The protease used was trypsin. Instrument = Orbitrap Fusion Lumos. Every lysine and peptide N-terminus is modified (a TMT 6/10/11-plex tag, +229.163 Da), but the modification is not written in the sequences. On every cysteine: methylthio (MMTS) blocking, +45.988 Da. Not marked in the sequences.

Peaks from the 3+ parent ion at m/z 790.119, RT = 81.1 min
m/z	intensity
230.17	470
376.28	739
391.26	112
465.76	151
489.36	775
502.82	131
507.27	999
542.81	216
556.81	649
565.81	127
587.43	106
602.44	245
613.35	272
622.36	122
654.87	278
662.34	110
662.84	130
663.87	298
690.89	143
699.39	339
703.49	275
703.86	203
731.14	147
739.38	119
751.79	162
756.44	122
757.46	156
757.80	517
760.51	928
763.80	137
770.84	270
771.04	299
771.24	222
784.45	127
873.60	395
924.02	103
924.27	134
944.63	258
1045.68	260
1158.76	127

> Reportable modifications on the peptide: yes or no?
Yes, phosphorylation on T5.

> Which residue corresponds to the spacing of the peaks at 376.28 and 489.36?
Delta = 113.08; match: leucine or isoleucine (L/I) (residue mass 113.08).

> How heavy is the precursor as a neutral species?
Taking the proton mass 1.00728 off the m/z and then multiplying by 3 gives 2367.335 Da.

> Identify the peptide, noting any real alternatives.
KHGCT[+79.9663]VLTALGTILK
Posterior probability: 99%

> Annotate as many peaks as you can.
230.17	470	whole tag
376.28	739	y1
391.26	112	b3²⁺
465.76	151	b4²⁺
489.36	775	y2
502.82	131	?
507.27	999	b5-H3PO4²⁺
542.81	216	?
556.81	649	b6-H3PO4²⁺
565.81	127	?
587.43	106	b1
602.44	245	y3
613.35	272	b7-H3PO4²⁺
622.36	122	?
654.87	278	?
662.34	110	b7²⁺
662.84	130	b7²⁺ M+1
663.87	298	b8-H3PO4²⁺
690.89	143	?
699.39	339	b9-H3PO4²⁺
703.49	275	y4
703.86	203	b8-H2O²⁺
731.14	147	?
739.38	119	b9-H2O²⁺
751.79	162	?
756.44	122	?
757.46	156	precursor-H3PO4³⁺
757.80	517	?
760.51	928	y5
763.80	137	?
770.84	270	?
771.04	299	?
771.24	222	?
784.45	127	precursor-NH3³⁺
873.60	395	y6
924.02	103	?
924.27	134	?
944.63	258	y7
1045.68	260	y8
1158.76	127	y9

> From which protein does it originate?
Myoglobin (Mb, P04247), residues 64 to 78.

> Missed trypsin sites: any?
1 (after K1).

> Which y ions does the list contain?
y1, y2, y3, y4, y5, y6, y7, y8 and y9.

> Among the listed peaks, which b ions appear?
b1, b3, b4 and b7.